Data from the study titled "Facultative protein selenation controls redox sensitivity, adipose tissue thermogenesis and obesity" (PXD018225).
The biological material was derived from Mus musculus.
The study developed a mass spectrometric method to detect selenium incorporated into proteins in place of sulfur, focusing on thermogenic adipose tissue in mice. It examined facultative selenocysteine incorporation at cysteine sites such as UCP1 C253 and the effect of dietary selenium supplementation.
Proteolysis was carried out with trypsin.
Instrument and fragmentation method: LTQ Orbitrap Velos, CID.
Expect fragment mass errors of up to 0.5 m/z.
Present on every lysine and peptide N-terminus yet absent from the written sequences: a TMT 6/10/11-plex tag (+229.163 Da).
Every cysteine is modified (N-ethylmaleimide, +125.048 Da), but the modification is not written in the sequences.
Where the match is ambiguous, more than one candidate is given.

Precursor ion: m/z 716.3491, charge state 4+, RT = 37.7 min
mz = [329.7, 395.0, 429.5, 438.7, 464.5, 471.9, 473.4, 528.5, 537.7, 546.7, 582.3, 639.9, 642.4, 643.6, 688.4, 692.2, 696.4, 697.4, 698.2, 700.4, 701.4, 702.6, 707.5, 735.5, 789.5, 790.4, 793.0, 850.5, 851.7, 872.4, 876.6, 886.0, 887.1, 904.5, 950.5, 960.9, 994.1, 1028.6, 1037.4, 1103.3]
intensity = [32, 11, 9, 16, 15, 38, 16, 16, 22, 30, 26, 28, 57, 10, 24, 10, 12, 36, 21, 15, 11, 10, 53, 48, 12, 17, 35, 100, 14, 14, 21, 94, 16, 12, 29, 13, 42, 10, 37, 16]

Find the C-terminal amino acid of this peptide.
Lysine, i.e. K.

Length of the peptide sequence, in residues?
The peptide has 19 residues.

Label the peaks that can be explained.
850.5 (y11++); 886.0 (y12++); 642.4 (y8++); 735.5 (y9++); 994.1 (y14++); 471.9 (y6++); 1037.4 (y15++); 697.4 (b10++); 793.0 (y10++); 329.7 (b3++); 546.7 (b7++); 950.5 (y13++); 639.9 (b9++); 582.3 (b8++); 688.4 (b10-H2O++); 876.6 (b5); 790.4 (b11++); 438.7 (b5++); 473.4 (y2); 1103.3 (y16++); 528.5 (y7++); 960.9 (b13++); 904.5 (b12++); 789.5 (b4); 692.2 (y15+++); 1028.6 (y15-H2O++)

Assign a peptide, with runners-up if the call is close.
HYQMSSEADDWCIPSREPK
Reliability: confident, 99%

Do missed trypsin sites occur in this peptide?
The enzyme failed to cut after R16, giving a count of 1.